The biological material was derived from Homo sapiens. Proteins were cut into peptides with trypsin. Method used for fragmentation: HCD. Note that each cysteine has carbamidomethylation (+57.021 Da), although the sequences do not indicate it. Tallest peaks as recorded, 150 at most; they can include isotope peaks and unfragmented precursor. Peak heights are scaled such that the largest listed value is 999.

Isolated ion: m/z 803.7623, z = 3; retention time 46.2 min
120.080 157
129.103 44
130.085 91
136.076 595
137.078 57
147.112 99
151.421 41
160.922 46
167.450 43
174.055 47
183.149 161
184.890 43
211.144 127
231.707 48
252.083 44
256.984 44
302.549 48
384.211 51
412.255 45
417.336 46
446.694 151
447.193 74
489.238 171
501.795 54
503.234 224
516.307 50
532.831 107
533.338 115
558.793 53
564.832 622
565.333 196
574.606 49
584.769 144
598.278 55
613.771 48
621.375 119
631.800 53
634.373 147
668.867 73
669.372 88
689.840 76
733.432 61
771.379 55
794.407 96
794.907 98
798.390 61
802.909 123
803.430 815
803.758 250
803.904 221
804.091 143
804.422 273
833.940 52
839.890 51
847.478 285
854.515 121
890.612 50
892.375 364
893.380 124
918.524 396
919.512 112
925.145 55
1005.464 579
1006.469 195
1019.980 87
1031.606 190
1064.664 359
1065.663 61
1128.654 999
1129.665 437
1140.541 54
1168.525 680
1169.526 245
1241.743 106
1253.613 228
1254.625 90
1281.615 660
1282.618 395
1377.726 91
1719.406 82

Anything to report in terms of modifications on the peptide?
Yes, namely oxidation on M19.

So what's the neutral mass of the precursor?
Take the m/z, subtract 1.00728, multiply what remains by 3, and you get 2408.265 Da.

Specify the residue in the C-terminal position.
Lysine, symbol K.

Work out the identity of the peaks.
147.112 y1, 634.373 y5, 733.432 y6, 847.478 y7, 918.524 y8, 1031.606 y9, 516.307 y9++, 1128.654 y10, 564.832 y10++, 1241.743 y11, 621.375 y11++, 892.375 b7, 446.694 b7++, 1005.464 b8, 503.234 b8++, 1168.525 b9, 584.769 b9++, 1281.615 b10, 689.840 b11++, 129.103 y1-H2O, 130.085 y1-NH3, 1064.664 y10-CH4SO, 532.831 y10-CH4SO++, 1140.541 a9, 1253.613 a10, 803.758 p+++, 183.149 internal-LP-CO, 211.144 internal-LP, 120.080 F immonium, 136.076 Y immonium, 137.078 Y immonium 13C, 447.193 b7++ 13C, 565.333 y10++ 13C, 804.091 p+++ 13C, 804.422 p+++ 13C2, 893.380 b7 13C, 1006.469 b8 13C, 1065.663 y10-CH4SO 13C, 1129.665 y10 13C, 1169.526 b9 13C, 1254.625 a10 13C, 1282.618 b10 13C

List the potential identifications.
ESFREQDIYLPIANVARIM(ox)K, secure

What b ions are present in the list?
b7, b8, b9, b10 and b11.

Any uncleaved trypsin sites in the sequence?
The count is 2, after R4 and R17.